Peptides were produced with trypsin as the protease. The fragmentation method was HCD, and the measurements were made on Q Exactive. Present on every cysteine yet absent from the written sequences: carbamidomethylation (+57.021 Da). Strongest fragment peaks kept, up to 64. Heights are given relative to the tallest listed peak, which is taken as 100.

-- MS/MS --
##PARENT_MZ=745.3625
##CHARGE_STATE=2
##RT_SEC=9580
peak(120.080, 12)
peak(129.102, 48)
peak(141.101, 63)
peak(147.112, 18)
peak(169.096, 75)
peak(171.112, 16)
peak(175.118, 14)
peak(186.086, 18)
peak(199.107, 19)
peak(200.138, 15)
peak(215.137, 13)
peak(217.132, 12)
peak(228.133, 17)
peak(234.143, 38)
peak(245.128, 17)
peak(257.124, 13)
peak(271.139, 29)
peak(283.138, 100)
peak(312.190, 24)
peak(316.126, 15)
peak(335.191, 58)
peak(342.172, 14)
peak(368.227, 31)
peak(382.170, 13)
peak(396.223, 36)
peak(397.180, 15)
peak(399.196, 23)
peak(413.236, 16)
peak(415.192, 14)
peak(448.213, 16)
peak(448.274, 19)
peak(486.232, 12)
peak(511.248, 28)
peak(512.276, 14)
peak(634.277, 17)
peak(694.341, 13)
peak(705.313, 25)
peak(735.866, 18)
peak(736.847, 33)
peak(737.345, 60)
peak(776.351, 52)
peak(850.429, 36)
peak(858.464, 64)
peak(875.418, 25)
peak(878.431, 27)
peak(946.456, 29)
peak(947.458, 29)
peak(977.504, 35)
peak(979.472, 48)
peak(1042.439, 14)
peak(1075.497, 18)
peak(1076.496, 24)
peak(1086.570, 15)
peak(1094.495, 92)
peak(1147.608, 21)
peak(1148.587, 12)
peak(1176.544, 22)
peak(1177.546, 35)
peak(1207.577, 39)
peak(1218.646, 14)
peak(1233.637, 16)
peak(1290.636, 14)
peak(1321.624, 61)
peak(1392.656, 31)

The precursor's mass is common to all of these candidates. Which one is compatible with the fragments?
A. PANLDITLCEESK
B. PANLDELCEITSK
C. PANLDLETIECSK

PANLDELCEITSK, listed as B.

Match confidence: almost certain, 99%
Identified fragments:
ion	m/z
y1+	147.112
y2+	234.143
y3+	335.191
y4+	448.274
y6+	737.345
y7+	850.429
y8+	979.472
y9+	1094.495
y10+	1207.577
y11+	1321.624
y12+	1392.656
b2+	169.096
b3+	283.138
b4+	396.223
b5+	511.248
b9+	1042.439
y1-H2O+	129.102
y9-H2O+	1076.496
a2+	141.101
a4+	368.227
parent-NH3++	736.847
internal AN	186.086
internal NL-CO	200.138
internal IT	215.137
internal NL	228.133